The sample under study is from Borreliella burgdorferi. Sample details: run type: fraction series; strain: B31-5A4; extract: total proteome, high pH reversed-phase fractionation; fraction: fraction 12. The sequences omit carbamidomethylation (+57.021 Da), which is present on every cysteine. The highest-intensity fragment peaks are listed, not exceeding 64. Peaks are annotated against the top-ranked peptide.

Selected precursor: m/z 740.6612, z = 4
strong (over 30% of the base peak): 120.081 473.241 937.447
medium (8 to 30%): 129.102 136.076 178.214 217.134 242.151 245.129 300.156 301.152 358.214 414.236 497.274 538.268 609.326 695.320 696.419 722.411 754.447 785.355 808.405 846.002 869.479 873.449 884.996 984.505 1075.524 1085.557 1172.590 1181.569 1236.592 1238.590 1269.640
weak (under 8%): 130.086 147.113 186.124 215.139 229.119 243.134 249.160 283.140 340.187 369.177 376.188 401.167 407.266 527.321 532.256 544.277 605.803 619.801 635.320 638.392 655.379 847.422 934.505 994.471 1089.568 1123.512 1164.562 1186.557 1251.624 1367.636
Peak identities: 147.113 is y1 +K, 407.266 is y3 +FI, 609.326 is y5 +SD, 722.411 is y6 +I, 869.479 is y7 +F, 984.505 is y8 +D, 1085.557 is y9 +T, 1172.590 is y10 +S, 1269.640 is y11 +P, 635.320 is y11^2, 301.152 is b3 +DGK, 414.236 is b4 +I, 527.321 is b5 +I, 655.379 is b6 +Q, 754.447 is b7 +V, 696.419 is b13^2, 129.102 is y1-H2O, 130.086 is y1-NH3, 1251.624 is y11-H2O, 283.140 is b3-H2O, 340.187 is internal PLE, 376.188 is internal DFI, 401.167 is internal PSTD, 120.081 is imm F
Proposed sequence: DGKIIQVGKPLEILANPSTDFISDFIK isolated at M+1
Confidence: 85%
Mods: none
Molecular formula: C136H220N32O41
Calculated mass: 2957.6114 Da
Matched intensity: 32%
Bonds covered: 15 of 26
Residues the ladder does not order: D1-K3, G8-I13, L14-N16, S23-D24, F25-I26